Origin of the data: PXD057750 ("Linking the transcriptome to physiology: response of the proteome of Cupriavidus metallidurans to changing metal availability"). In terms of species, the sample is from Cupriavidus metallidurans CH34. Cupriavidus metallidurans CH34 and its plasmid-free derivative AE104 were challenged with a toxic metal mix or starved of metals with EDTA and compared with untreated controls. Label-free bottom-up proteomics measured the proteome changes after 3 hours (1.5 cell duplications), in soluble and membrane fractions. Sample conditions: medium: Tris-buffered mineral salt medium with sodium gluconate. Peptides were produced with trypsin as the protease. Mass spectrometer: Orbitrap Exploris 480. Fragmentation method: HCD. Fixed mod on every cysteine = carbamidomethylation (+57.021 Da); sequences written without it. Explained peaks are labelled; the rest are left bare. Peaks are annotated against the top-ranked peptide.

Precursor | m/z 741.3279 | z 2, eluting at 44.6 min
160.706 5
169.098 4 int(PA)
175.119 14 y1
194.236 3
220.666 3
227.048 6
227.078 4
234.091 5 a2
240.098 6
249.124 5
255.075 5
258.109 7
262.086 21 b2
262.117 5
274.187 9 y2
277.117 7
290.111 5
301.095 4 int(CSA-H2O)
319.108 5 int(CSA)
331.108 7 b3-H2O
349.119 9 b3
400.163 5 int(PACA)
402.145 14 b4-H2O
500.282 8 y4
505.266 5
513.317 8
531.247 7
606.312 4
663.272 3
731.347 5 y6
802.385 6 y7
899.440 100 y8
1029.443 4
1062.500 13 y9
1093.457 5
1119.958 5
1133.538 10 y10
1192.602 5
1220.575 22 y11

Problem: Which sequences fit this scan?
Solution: TCSAYPACAPEVR - high